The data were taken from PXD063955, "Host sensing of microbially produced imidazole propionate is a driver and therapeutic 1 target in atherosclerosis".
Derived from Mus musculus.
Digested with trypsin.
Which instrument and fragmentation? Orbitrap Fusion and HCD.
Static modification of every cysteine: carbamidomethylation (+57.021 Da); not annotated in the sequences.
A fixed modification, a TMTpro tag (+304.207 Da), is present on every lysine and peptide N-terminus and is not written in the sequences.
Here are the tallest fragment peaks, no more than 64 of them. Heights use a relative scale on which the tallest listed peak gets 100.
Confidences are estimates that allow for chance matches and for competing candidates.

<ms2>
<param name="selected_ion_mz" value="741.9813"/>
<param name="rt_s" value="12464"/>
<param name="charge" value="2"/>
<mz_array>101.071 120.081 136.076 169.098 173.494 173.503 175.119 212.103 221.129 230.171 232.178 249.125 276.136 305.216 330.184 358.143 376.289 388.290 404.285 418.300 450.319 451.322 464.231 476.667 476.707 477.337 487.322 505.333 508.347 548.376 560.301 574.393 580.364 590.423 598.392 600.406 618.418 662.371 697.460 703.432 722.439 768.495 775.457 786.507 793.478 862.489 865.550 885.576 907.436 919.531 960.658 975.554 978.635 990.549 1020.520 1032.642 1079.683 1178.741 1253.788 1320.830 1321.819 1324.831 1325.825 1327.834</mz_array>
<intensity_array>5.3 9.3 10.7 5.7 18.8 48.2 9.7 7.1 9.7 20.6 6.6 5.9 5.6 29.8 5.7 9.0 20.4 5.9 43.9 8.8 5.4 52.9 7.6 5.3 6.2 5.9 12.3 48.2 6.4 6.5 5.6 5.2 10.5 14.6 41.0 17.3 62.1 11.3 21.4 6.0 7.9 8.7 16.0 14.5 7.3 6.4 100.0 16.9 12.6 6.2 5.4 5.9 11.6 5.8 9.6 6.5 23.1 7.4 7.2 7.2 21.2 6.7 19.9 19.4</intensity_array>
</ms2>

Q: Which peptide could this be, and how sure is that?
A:
- VTIPFGIK 0.95

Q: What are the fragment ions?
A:
imm F: 120.081
intact tag: 305.216
a1: 376.289
b1: 404.285
y1: 451.322
a2: 477.337
b2-H2O: 487.322
b2: 505.333
a3: 590.423
b3-H2O: 600.406
b3: 618.418
b4-H2O: 697.460
y4: 768.495
y5: 865.550
y6: 978.635
b7: 1032.642
y7: 1079.683

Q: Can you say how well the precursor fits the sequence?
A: theoretical_mz=741.9806; error=+0.9 ppm.

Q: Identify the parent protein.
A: Tip-associated protein (Nxf3, Q4ZGD9), residues 105 to 112.

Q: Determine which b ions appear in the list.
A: b1, b2, b3 and b7.

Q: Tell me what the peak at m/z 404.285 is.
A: m/z 404.285: b1, the first residue (V), charge 1+.